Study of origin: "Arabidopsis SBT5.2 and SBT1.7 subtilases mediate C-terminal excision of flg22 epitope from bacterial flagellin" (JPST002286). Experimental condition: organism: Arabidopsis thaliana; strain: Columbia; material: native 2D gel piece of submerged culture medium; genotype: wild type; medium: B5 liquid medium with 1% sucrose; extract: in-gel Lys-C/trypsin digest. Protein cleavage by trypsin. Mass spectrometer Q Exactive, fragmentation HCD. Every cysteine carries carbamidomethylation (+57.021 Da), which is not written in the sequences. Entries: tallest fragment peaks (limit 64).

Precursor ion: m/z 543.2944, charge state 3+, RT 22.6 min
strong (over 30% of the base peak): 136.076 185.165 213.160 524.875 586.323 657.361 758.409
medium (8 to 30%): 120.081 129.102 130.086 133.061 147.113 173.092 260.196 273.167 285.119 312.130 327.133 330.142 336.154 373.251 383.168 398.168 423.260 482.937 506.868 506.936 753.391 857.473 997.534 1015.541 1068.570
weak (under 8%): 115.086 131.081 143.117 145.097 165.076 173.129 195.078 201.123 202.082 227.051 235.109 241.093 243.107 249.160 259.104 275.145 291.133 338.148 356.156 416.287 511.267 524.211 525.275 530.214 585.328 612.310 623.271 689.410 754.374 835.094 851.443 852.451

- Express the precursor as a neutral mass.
  It comes to 1626.861 Da, via (m/z − 1.00728) × 3.

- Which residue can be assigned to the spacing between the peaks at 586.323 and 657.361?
  Gap of 71.038 observed, consistent with residue mass 71.037 for alanine (A).

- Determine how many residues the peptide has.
  16 residues.

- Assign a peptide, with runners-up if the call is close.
  * LVAGNSAGTVTAYYLK	near certain, 99%

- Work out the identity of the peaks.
  y1 at 147.113, y2 at 260.196, y3 at 423.260, y4 at 586.323, y5 at 657.361, y6 at 758.409, y7 at 857.473, y9 at 1015.541, b2 at 213.160, y1-H2O at 129.102, y1-NH3 at 130.086, y9-H2O at 997.534, y10-H2O at 1068.570, b9-H2O at 753.391, b9-NH3 at 754.374, b10-H2O at 852.451, a2 at 185.165, int(TA-CO) at 145.097, int(TA) at 173.092, int(TV-CO) at 173.129, int(TV) at 201.123, int(NS) at 202.082, int(AY) at 235.109, int(GNS-H2O) at 241.093, int(AGN) at 243.107, int(GNS) at 259.104, int(YY) at 327.133, int(AGNS) at 330.142, int(TAY) at 336.154, int(AYY) at 398.168, imm. Y at 136.076

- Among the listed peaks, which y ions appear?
  y1, y2, y3, y4, y5, y6, y7 and y9.

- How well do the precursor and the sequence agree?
  Computed m/z 543.2945, giving -0.2 ppm error.

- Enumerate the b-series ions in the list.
  b2.

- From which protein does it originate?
  Probable xyloglucan endotransglucosylase/hydrolase protein 23 (XTH23, Q38910, Arabidopsis thaliana), residues 77 to 92; the same sequence is also encoded elsewhere (other genes: 2).